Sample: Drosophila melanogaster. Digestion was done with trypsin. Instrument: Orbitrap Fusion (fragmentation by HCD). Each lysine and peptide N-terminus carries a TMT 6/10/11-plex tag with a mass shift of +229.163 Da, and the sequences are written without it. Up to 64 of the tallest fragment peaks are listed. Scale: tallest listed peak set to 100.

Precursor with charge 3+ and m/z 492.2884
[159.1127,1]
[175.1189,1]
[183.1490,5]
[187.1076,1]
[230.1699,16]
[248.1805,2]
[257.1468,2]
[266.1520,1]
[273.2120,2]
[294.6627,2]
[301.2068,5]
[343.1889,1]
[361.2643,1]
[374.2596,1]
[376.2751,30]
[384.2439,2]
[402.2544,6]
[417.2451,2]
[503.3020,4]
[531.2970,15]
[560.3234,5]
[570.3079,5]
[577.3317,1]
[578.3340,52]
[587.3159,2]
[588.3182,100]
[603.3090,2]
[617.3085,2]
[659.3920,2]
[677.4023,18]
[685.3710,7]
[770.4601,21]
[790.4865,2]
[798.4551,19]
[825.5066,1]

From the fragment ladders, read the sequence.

The precursor sits at m/z 492.2884 with charge 3+, so the neutral mass is 1473.843 Da.

y series, C-terminal end first, starting from the mass of water plus a proton (19.018):
y1 376.2751: +357.2573 = K(+229.16)
y3 578.3340: +202.0589 = maybe A + M, or C + V, or D + S; order not shown
y4 677.4023: +99.0683 = V
y5 790.4865: +113.0842 = L/I
From the last y ion to the whole peptide (MH+): 684.36 = an unresolved gap

The b-ion series, read from the N-terminus, with a start of 1.007 (one proton):
b1 301.2068: +300.1995 = A with the terminal +229.16
b2 402.2544: +101.0476 = T
b3 531.2970: +129.0426 = E
b4 588.3182: +57.0212 = G
b5 685.3710: +97.0528 = P
b6 798.4551: +113.0841 = L/I

What the steps support is ATEGPLV<202.0589>K; they leave the rest open. Leu and Ile weigh the same, so both are written L.

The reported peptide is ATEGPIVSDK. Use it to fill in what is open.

- SD: calculated 202.059, observed 202.0589
The whole peptide comes to 1473.844 Da, against 1473.843 measured.

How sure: high
Fragment ions: 159.1127 = VS-CO internal | 187.1076 = VS internal | 230.1699 = intact tag | 273.2120 = a1 | 301.2068 = b1 | 374.2596 = a2 | 376.2751 = y1 | 384.2439 = b2-H2O | 402.2544 = b2 | 503.3020 = a3 | 531.2970 = b3 | 560.3234 = y3-H2O | 570.3079 = b4-H2O | 578.3340 = y3 | 588.3182 = b4 | 659.3920 = y4-H2O | 677.4023 = y4 | 685.3710 = b5 | 770.4601 = a6 | 790.4865 = y5 | 798.4551 = b6